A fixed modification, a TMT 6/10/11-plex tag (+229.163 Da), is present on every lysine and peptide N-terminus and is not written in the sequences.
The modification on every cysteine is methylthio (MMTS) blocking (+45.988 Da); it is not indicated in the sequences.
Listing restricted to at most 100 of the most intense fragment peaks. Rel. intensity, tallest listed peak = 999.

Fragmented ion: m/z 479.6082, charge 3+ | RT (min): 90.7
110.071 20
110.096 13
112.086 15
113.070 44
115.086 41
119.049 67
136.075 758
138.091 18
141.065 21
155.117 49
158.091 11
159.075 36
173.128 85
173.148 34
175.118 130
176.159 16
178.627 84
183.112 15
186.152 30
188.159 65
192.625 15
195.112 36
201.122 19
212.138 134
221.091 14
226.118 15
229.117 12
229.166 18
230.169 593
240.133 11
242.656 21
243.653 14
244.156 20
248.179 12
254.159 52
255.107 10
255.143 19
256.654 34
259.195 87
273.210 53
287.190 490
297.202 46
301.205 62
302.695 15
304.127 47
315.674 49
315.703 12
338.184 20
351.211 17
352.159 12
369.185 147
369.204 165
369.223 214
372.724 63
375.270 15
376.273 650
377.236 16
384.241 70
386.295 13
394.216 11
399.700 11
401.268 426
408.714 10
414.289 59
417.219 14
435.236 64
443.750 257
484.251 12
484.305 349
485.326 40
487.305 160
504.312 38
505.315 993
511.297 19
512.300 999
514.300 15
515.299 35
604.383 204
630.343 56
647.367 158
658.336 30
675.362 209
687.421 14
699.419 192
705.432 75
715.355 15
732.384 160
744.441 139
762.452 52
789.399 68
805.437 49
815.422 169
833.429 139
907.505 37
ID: GPQYGTVEK
Est. probability: 99%
Modifications: only the fixed ones | Mass error: -3.4 ppm | Intensity explained: 68% | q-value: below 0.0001 | Order not shown by the fragments: none
Labelled peaks: 512.300 b3, 505.315 y2, 136.075 imm(Y), 376.273 y1, 230.169 cleaved tag, 287.190 b1, 484.305 a3, 675.362 b4, 604.383 y3, 815.422 b6-H2O, 487.305 y2-H2O, 732.384 b5, 647.367 a4, 744.441 y5-H2O, 833.429 b6, 259.195 a1, 173.128 int TV-CO, 705.432 y4, 384.241 b2, 372.724 y5-H2O^2, 762.452 y5, 805.437 a6, 907.505 y6-H2O, 159.075 int GT, 658.336 b4-NH3, 141.065 int GT-H2O, 244.156 y2-H2O^2, 201.122 int TV, 715.355 b5-NH3, 226.118 int PQ, 183.112 int TV-H2O, 302.695 y3^2, 687.421 y4-H2O, 221.091 int YG, 229.117 int VE

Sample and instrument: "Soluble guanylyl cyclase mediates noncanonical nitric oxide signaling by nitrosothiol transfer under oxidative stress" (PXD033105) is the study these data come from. The study's record names Mus musculus and Rattus norvegicus. The proteins had been digested by trypsin. The instrument was Q Exactive HF.